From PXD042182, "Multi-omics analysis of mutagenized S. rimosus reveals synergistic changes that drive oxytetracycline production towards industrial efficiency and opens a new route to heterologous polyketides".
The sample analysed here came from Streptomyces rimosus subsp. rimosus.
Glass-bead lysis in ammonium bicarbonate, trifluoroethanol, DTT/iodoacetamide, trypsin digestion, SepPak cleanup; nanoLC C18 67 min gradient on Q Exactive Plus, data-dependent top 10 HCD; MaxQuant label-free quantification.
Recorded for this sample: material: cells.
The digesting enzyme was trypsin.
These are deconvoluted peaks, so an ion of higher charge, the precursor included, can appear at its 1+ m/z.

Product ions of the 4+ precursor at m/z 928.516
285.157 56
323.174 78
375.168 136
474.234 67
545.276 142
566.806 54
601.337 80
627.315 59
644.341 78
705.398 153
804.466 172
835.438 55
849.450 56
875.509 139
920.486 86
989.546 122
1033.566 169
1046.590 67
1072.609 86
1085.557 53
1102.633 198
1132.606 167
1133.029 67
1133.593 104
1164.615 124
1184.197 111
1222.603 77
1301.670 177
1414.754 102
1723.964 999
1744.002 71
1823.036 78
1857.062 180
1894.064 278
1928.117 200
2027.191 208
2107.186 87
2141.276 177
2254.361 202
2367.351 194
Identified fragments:
| m/z | ion |
|---|---|
| 601.337 | y5+ |
| 849.450 | y7+ |
| 920.486 | y8+ |
| 1033.566 | y9+ |
| 1164.615 | y10+ |
| 1301.670 | y11+ |
| 1414.754 | y12+ |
| 1723.964 | y15+ |
| 1823.036 | y16+ |
| 1894.064 | y17+ |
| 2107.186 | y19+ |
| 1046.590 | b11+ |
| 644.341 | b7-H2O+ |
| 285.157 | internal VAN |
| 323.174 | internal PGPA |
| 375.168 | internal PYN |
| 474.234 | internal PYNV |
| 545.276 | internal PYNVA |
Proposed sequence: ELPGPAPTALVANLPYNVAVPVLLHMLATFPTIDR - 0.90
Modifications: none
Elemental formula: C173H276N42O46S
Backbone bonds with an ion: 12 of 34
Protein match: Ribosomal RNA small subunit methyltransferase A (rsmA, A0ABY3Z700)
Protein's organism: Streptomyces rimosus
Residues the ladder does not order: E1-V11, A12-Y16, N17-V18, P21-L23, T29-F30, P31-R35